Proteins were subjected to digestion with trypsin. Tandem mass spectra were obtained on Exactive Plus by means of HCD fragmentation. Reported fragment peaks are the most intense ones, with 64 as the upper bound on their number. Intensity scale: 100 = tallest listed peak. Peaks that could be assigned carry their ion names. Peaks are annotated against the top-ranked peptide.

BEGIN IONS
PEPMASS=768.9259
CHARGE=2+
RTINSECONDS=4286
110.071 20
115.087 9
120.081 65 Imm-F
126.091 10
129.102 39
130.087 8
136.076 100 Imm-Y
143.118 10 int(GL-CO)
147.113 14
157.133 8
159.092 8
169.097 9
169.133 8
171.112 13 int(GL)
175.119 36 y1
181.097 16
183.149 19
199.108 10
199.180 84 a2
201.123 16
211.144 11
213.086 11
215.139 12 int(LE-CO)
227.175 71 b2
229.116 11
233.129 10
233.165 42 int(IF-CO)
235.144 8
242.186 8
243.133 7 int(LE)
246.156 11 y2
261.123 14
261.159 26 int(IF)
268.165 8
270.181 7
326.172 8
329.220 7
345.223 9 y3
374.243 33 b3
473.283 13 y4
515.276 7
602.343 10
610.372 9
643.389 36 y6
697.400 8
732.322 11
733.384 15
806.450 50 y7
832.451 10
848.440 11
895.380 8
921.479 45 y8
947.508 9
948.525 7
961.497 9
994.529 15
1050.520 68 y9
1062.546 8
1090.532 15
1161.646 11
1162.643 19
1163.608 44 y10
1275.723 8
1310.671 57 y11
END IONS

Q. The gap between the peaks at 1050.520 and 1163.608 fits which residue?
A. Spacing 113.088 -> leucine or isoleucine (L/I), residue mass 113.084.

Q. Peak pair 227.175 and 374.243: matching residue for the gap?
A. The separation is 147.068, consistent with phenylalanine (F) at residue mass 147.068.

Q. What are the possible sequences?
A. LIFLEDYGLQVAR
ID confidence: 99%